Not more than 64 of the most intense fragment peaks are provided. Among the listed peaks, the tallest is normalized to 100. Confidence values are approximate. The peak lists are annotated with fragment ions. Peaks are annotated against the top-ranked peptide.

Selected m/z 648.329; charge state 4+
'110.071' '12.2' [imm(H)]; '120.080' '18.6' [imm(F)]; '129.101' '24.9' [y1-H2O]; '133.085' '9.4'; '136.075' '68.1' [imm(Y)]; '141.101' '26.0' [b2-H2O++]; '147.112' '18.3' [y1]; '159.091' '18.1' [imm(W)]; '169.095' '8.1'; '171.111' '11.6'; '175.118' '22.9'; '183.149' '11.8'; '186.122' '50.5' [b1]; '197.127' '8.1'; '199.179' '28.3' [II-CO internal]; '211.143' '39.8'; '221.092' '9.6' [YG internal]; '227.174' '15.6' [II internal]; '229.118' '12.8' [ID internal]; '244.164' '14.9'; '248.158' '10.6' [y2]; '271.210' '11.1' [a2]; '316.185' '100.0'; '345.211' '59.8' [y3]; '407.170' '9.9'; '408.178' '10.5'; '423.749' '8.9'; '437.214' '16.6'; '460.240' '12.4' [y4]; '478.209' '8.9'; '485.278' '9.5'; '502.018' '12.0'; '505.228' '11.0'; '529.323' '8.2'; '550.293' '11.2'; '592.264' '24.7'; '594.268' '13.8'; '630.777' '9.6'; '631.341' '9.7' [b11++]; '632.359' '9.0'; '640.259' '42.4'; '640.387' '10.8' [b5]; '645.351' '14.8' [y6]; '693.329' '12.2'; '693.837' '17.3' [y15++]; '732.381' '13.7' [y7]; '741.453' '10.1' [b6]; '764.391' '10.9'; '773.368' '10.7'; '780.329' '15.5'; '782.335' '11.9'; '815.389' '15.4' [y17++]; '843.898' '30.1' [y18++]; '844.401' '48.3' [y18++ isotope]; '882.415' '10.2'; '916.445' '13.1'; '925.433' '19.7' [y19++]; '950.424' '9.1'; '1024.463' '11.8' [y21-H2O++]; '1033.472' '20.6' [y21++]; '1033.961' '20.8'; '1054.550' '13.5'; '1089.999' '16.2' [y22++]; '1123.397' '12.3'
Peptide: [+57.0215]-KIIIDTYGGWGAHGGGAFSGKDPTK (confidence 0.80); else K[+57.0215]IIIDTYGGWGAHGGGAFSGKDPTK (confidence 0.10)
Same sequence; the site is what is uncertain.

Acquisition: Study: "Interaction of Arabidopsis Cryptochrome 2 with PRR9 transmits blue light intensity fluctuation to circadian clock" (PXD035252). The sample was sourced from Arabidopsis thaliana. Proteins were proteolysed with trypsin. Tandem mass spectra were obtained on Orbitrap Fusion Lumos by means of HCD fragmentation.